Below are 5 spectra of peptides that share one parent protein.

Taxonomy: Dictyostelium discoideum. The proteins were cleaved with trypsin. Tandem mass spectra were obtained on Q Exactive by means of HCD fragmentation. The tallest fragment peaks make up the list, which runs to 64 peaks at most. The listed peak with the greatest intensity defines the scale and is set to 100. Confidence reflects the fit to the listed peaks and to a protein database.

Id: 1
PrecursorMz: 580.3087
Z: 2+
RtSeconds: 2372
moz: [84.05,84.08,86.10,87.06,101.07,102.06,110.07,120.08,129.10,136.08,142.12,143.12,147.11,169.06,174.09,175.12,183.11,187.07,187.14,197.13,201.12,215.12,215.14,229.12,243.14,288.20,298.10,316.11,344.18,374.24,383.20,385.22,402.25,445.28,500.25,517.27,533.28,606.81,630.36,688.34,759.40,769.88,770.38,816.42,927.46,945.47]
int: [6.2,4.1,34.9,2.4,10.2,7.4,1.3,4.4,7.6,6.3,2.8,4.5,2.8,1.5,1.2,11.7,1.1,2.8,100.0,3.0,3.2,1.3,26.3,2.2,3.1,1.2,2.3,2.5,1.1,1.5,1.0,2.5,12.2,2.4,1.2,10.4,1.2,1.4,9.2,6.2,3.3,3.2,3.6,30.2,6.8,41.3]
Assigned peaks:
- imm E-H2O, 84.05
- imm L/I, 86.10
- imm N, 87.06
- imm E, 102.06
- EG-H2O internal, 169.06
- y(1), 175.12
- EG internal, 187.07
- a(2), 187.14
- b(2)-H2O, 197.13
- ID-CO internal, 201.12
- b(2), 215.14
- ID internal, 229.12
- LE internal, 243.14
- y(2), 288.20
- EGE-H2O internal, 298.10
- EGE internal, 316.11
- b(3), 344.18
- b(4)-H2O, 383.20
- y(3)-NH3, 385.22
- y(3), 402.25
- y(4)-NH3, 500.25
- y(4), 517.27
- y(5), 630.36
- y(6), 759.40
- y(7), 816.42
- y(8)-H2O, 927.46
- y(8), 945.47
Proposed peptide: TLEGEIDNLR - firm, 99%

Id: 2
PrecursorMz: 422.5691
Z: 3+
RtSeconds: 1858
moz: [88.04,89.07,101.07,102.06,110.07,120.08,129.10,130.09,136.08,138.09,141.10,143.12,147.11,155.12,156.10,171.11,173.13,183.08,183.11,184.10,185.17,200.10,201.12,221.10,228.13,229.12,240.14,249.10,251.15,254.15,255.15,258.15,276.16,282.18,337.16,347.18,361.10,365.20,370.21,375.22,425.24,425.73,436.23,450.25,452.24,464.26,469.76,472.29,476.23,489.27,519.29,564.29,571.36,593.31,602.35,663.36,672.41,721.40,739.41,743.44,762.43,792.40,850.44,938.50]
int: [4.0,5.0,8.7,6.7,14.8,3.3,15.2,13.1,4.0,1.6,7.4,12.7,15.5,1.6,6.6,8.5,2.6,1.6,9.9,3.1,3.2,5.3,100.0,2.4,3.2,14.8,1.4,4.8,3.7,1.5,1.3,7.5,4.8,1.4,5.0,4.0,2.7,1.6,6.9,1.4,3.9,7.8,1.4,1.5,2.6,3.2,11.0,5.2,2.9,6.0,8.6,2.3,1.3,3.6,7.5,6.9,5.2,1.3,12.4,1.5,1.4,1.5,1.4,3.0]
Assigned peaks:
- a(1), 88.04
- imm Q, 101.07
- imm E, 102.06
- imm H, 110.07
- y(1)-H2O, 129.10
- y(1)-NH3, 130.09
- VA-CO internal, 143.12
- y(1), 147.11
- VA internal, 171.11
- AQ internal, 200.10
- a(2), 201.12
- LN internal, 228.13
- b(2), 229.12
- HL internal, 251.15
- y(2)-H2O, 258.15
- y(2), 276.16
- AQH internal, 337.16
- HLN internal, 365.20
- y(6)²⁺, 370.21
- y(3), 375.22
- y(7)-H2O²⁺, 425.24
- y(7)-NH3²⁺, 425.73
- VAQH internal, 436.23
- AQHL internal, 450.25
- HLNV internal, 464.26
- y(8)²⁺, 469.76
- y(4), 489.27
- y(9)²⁺, 519.29
- y(5), 602.35
- y(6)-H2O, 721.40
- y(6), 739.41
- y(7)-NH3, 850.44
Proposed peptide: DLVAQHLNVEK - firm, 99%

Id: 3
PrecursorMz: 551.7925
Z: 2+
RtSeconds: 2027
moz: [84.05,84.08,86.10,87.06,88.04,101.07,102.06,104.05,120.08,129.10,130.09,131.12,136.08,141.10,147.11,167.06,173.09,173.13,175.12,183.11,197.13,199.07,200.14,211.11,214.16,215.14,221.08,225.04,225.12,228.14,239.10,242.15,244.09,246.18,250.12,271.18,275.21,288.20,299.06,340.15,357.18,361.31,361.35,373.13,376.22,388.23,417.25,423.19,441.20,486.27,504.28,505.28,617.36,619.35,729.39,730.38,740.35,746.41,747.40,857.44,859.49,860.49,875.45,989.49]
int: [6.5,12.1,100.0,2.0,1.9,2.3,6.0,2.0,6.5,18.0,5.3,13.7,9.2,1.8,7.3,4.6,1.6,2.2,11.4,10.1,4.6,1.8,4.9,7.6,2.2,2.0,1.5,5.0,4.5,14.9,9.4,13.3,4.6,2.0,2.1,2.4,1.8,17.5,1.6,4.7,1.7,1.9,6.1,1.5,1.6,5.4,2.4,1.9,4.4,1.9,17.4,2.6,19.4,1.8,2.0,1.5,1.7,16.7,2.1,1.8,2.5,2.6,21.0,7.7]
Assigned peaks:
- imm E-H2O, 84.05
- imm L/I, 86.10
- imm N, 87.06
- imm E, 102.06
- y(1), 175.12
- a(2), 200.14
- b(2)-NH3, 211.11
- b(2), 228.14
- NE internal, 244.09
- y(2)-NH3, 271.18
- y(2), 288.20
- b(3)-NH3, 340.15
- b(3), 357.18
- NEE internal, 373.13
- y(3), 417.25
- y(4)-H2O, 486.27
- y(4), 504.28
- y(5), 617.36
- y(6)-NH3, 729.39
- y(6), 746.41
- y(7)-H2O, 857.44
- y(7), 875.45
- y(8), 989.49
Proposed peptide: LNEELSELR - firm, 99%

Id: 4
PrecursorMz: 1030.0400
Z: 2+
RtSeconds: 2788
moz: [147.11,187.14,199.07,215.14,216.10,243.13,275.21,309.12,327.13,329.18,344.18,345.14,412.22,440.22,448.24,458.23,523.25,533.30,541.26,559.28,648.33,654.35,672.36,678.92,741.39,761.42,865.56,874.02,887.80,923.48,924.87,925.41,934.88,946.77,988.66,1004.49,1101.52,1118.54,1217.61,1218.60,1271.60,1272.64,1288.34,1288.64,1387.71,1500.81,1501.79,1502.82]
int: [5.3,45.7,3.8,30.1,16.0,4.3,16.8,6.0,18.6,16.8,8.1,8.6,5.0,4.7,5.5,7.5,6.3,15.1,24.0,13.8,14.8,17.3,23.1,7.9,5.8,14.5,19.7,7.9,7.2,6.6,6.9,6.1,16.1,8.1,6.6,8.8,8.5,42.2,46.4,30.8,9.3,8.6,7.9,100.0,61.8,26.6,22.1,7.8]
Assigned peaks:
- y(1), 147.11
- a(2), 187.14
- b(2), 215.14
- SQ internal, 216.10
- LE internal, 243.13
- y(2), 275.21
- ESQ-H2O internal, 327.13
- SQL internal, 329.18
- b(3), 344.18
- ESQ internal, 345.14
- LESQ internal, 458.23
- y(4), 533.30
- b(5)-H2O, 541.26
- b(5), 559.28
- y(5), 648.33
- b(6)-H2O, 654.35
- b(6), 672.36
- y(6), 761.42
- y(8), 1004.49
- y(9)-NH3, 1101.52
- y(9), 1118.54
- y(10), 1217.61
- y(11)-NH3, 1271.60
- y(11), 1288.64
- y(12), 1387.71
- y(13), 1500.81
Proposed peptide: TLESQLVAVNNELDEEKK - firm, 99%

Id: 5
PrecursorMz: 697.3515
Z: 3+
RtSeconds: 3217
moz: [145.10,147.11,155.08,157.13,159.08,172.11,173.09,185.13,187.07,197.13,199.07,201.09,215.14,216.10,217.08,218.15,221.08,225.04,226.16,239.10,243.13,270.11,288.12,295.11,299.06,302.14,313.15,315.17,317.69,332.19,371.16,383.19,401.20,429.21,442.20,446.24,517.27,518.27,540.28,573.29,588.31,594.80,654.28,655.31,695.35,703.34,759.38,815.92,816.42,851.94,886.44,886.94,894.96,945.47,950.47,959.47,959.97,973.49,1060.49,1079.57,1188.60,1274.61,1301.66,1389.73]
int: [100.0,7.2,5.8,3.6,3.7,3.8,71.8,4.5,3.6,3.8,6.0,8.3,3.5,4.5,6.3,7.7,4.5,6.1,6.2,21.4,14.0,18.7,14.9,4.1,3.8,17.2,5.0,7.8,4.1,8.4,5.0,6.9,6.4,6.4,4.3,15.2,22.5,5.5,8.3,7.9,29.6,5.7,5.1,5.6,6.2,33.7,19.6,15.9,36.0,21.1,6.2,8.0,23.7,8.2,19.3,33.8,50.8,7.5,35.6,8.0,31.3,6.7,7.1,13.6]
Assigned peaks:
- a(2), 145.10
- y(1), 147.11
- b(2)-H2O, 155.08
- AL-CO internal, 157.13
- SA internal, 159.08
- b(2), 173.09
- AL internal, 185.13
- DA internal, 187.07
- ES-H2O internal, 199.07
- AE internal, 201.09
- LE-CO internal, 215.14
- ES internal, 217.08
- y(2), 218.15
- LE internal, 243.13
- AES-H2O internal, 270.11
- AES internal, 288.12
- b(3), 302.14
- y(3)-NH3, 315.17
- y(3), 332.19
- b(4)-H2O, 371.16
- ESAL internal, 401.20
- y(4)-NH3, 429.21
- b(5)-H2O, 442.20
- y(4), 446.24
- y(5), 517.27
- b(6), 573.29
- y(6), 588.31
- y(11)²⁺, 594.80
- y(7), 703.34
- y(14)²⁺, 759.38
- y(15)²⁺, 815.92
- y(8), 816.42
- y(17)-NH3²⁺, 886.44
- y(17)-NH3²⁺ M+1, 886.94
- y(17)²⁺, 894.96
- y(9), 945.47
- y(18)-H2O²⁺, 950.47
- y(18)²⁺, 959.47
- y(18)²⁺ M+1, 959.97
- y(10), 1060.49
- y(11), 1188.60
- b(12), 1274.61
- y(12), 1301.66
Proposed peptide: TAESALESLKDEIDAANNAK - firm, 99%

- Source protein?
  Myosin-2 heavy chain (mhcA, P08799).